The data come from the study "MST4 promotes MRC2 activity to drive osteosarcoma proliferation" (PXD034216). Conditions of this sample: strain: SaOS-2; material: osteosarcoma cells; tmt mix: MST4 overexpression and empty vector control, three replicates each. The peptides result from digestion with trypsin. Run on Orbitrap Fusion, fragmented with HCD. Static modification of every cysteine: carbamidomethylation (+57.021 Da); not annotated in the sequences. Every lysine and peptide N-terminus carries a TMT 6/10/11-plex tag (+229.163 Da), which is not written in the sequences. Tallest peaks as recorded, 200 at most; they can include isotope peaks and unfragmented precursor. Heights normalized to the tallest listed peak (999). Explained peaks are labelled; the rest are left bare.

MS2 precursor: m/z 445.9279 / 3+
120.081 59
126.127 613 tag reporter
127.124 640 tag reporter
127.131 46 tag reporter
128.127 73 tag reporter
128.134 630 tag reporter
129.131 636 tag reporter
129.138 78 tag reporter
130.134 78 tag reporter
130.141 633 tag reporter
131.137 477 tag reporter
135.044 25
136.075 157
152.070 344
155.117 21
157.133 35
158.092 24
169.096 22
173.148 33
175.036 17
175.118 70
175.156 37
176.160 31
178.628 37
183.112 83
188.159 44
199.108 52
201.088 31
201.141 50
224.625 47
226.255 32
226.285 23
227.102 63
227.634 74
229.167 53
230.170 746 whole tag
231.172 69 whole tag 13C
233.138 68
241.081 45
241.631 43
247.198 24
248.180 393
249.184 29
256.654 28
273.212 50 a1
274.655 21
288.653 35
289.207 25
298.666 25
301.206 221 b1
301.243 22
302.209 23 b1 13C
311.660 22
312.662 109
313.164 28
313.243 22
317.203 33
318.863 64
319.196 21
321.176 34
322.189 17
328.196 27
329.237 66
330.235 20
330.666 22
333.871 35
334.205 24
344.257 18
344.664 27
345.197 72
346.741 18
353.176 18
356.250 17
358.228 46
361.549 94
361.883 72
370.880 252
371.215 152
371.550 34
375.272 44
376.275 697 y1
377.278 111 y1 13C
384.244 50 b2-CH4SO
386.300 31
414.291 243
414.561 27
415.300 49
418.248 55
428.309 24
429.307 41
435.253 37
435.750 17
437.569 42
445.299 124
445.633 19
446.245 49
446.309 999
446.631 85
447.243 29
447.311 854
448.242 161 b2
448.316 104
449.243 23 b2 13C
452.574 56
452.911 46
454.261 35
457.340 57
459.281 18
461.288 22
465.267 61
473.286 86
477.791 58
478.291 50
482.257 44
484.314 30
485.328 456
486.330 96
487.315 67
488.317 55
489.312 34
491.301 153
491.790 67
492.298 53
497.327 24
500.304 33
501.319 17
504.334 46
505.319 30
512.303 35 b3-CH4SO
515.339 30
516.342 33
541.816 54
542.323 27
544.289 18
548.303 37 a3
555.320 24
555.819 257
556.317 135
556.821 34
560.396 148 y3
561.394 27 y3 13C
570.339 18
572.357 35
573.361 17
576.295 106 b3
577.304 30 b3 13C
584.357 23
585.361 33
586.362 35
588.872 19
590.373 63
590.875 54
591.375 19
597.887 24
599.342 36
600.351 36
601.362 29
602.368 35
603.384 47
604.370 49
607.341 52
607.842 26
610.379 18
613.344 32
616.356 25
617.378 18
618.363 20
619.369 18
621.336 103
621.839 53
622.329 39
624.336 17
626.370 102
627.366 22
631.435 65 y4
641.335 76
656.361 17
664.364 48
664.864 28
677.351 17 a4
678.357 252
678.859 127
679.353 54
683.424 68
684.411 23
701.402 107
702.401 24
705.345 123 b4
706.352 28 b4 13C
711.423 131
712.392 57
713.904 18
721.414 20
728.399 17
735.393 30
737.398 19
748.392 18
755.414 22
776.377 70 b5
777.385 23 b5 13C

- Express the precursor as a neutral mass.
  Applying (m/z − 1.00728) × 3 yields 1334.762 Da.

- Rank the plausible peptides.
  AM[+15.9949]QEALAK (high, 99%)

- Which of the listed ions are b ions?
  b1, b2, b3, b4 and b5.

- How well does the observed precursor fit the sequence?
  The computed m/z is 445.9284; the error is therefore -1.1 ppm.